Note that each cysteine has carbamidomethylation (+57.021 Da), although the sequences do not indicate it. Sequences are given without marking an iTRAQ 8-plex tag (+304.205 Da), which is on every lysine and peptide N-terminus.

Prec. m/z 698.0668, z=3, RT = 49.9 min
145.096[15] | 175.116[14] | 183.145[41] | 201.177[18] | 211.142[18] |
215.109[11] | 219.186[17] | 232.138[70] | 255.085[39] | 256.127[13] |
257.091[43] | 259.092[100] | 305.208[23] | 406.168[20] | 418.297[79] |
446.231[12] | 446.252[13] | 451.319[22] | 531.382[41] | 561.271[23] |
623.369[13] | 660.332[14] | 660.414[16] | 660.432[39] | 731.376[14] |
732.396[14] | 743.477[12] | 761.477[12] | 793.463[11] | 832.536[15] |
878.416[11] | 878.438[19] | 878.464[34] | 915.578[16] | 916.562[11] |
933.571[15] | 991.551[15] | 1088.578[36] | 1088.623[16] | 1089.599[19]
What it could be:
1) LIETATAPIFAVDVDGR | 99%
Modified residues: only the fixed ones; Molecular formula: C87[13C]7H154N23[15N]O29; Theoretical neutral mass: 2091.1519 Da; Explained intensity: 41%; Bond coverage: 13 of 16; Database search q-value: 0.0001; Protein: Phytochrome (phyB, A0A109NWZ2); Residues: 648-664; Protein's organism: Arachis hypogaea; Measured neutral mass: 2091.179 Da; Residues the ladder does not order: A5-T6, P8-I9, V14-D15
Matched peaks:
ion	m/z
y1+	175.116
y4-NH3++	215.109
y2+	232.138
b1+	418.297
y4+	446.231
b2+	531.382
y5+	561.271
y6+	660.332
b3+	660.432
y7+	731.376
b4+	761.477
y8+	878.438
b6+	933.571
y10+	1088.578

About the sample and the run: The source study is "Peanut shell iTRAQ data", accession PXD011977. This one is from Arachis hypogaea. Sample details: run type: fraction series; material: shell; extract: high-pH reversed-phase peptide fraction; itraq channels: mixed treatment conditions. Enzymatic digestion was performed using trypsin. The peptides were measured on TripleTOF 5600.